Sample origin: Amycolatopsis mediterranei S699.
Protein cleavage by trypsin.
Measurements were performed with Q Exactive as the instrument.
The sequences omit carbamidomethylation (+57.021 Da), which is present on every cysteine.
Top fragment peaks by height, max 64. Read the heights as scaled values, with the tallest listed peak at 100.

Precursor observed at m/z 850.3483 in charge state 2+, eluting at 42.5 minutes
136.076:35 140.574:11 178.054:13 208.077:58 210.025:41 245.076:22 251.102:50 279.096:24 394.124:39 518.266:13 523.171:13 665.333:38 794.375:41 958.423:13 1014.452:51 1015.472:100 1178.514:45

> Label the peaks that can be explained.
518.266 (y6); 665.333 (y7); 794.375 (y8); 1014.452 (y10); 279.096 (b2); 394.124 (b3); 251.102 (a2); 245.076 (int DE); 136.076 (imm Y)

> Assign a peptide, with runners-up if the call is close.
  DYDEYGYEFGTAGGR: very strong

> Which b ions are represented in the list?
b2 and b3.

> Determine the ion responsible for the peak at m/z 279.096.
m/z 279.096 corresponds to b2, i.e. the first 2 residues (DY), charge 1+.

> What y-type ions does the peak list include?
y6, y7, y8 and y10.

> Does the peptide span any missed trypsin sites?
None.